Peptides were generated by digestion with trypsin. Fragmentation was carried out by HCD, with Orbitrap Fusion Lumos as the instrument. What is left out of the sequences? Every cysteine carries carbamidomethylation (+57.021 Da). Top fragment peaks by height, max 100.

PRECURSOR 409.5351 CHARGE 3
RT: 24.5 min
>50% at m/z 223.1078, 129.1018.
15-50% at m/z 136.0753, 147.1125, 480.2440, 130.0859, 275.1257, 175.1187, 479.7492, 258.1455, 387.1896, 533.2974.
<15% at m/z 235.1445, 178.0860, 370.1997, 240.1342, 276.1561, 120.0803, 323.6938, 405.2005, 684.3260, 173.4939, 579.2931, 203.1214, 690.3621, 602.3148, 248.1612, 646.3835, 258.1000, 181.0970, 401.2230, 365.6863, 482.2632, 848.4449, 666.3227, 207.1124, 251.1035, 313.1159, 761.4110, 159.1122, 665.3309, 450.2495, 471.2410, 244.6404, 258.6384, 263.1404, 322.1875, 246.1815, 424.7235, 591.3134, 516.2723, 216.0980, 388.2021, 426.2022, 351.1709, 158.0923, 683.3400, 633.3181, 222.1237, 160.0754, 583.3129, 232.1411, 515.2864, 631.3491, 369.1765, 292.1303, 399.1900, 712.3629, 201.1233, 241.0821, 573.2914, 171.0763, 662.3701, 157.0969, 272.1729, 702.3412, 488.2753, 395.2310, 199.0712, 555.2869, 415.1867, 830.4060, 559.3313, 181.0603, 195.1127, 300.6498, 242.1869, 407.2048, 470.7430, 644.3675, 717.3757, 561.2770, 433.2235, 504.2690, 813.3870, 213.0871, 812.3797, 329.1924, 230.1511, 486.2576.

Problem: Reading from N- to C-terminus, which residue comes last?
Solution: Residue: lysine (K).

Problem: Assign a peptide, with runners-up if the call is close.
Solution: SYQSDLKEEK, probability 0.99

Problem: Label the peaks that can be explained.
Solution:
mz,ion
129.10,y1-H2O
130.09,y1-NH3
136.08,immonium Y
147.11,y1
216.10,int(QS)
223.11,a2
242.19,int(LK)
251.10,b2
258.15,y2-H2O
258.64,y4-NH3²⁺
276.16,y2
292.13,int(YQ)
323.69,y5²⁺
351.17,a3
387.19,y3-H2O
405.20,y3
424.72,y7²⁺
479.75,y8-H2O²⁺
480.24,y8-NH3²⁺
486.26,int(DLKE)
515.29,y4-H2O
516.27,y4-NH3
533.30,y4
561.28,y9-H2O²⁺
646.38,y5
761.41,y6
848.44,y7